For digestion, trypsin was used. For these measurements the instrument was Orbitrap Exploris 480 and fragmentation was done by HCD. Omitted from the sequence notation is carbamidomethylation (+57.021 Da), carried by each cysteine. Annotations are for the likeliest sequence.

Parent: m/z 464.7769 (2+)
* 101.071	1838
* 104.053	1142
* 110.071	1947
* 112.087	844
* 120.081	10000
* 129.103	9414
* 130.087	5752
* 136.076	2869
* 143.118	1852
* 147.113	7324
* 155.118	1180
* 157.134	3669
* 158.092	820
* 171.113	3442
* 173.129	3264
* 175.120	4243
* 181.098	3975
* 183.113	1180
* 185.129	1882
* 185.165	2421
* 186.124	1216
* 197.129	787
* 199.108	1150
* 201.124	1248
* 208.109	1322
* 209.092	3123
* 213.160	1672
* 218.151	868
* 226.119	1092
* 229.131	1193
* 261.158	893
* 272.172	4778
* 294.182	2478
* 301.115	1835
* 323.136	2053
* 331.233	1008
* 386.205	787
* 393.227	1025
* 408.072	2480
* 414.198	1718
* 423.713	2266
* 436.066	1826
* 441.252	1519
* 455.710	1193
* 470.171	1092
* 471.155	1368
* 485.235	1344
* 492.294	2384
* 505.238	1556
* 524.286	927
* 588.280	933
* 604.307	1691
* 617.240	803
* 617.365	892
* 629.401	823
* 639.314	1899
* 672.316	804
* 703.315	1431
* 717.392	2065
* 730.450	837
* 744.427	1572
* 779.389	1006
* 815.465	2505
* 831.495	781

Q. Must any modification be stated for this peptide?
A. No.

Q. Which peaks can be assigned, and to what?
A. 147.113 is y1, 218.151 is y2, 331.233 is y3, 629.401 is y6, 744.427 is y7, 815.465 is y8, 185.129 is b2, 485.235 is b5, 129.103 is y1-H2O, 130.087 is y1-NH3, 201.124 is y2-NH3, 157.134 is a2, 301.115 is int. DAN, 414.198 is int. DANL

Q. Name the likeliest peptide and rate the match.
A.
1. IADANLIAK - 0.99

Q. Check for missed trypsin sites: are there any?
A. Zero.

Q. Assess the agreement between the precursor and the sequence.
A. Theory gives m/z 464.7767; the error is then +0.3 ppm.

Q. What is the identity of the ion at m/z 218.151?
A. For m/z 218.151, the assignment is y2: the last 2 residues (AK), charge 1+.

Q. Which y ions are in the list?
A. y1, y2, y3, y6, y7 and y8.